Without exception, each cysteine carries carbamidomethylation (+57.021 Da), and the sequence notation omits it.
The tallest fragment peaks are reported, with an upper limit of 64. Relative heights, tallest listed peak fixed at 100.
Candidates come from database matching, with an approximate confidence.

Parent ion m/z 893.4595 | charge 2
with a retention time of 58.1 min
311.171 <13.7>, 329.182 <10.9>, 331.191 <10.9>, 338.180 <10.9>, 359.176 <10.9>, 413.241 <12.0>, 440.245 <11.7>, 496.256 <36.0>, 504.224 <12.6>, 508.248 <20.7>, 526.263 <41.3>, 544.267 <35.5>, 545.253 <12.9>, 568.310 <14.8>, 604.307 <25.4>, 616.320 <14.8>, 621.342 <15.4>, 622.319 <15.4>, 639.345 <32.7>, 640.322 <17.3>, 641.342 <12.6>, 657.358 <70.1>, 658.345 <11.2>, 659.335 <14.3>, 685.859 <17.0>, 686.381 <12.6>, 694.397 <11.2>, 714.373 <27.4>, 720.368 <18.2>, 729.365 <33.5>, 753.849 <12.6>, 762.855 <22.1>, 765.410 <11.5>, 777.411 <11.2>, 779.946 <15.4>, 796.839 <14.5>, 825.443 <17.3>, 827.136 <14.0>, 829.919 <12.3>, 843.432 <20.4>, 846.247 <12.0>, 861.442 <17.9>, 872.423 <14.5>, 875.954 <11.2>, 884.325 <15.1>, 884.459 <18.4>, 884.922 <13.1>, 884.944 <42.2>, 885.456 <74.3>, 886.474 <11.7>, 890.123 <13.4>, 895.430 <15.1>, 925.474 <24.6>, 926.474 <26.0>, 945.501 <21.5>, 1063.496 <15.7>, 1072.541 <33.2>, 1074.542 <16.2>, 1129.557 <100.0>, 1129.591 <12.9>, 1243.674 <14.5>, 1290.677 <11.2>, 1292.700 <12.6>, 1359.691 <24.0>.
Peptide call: GASISQLGFTTNLSAYR (prob. 99%)
Modified residues: none | Chemical formula: C78H124N22O26 | Precursor error: -0.7 ppm | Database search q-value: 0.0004 | Protein match: Choline transporter-like protein 4 (SLC44A4, A3KMY4) | Location: 285-301 | Precursor neutral mass: 1784.904 Da | Residues whose order the peaks leave open: G1-I4, T10-L13, S14-A15, Y16-R17
Fragment assignments: {"338.180": "y2+ +YR", "496.256": "y4+ +SA", "925.474": "y8+", "1072.541": "y9+ +F", "1129.557": "y10+ +G", "685.859": "y12++ +QL", "729.365": "y13++ +S", "329.182": "b4+", "544.267": "b6+ +SQ", "657.358": "b7+ +L", "714.373": "b8+ +G", "861.442": "b9+ +F", "1290.677": "b13+", "720.368": "y13-H2O++", "777.411": "y14-NH3++", "311.171": "b4-H2O+", "526.263": "b6-H2O+", "639.345": "b7-H2O+", "640.322": "b7-NH3+", "843.432": "b9-H2O+", "1359.691": "b14-H2O+", "686.381": "a8+", "884.459": "precursor-H2O++", "884.944": "precursor-NH3++", "926.474": "y8+ iso1"}

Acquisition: The material is from Bos taurus. Recorded for this sample: material: feces; setting: rewilded free-ranging herd, forest and coastal foraging; extract: microbial cell protein, in-gel tryptic digest. Protease: trypsin. Mass spectrometer used: timsTOF Pro.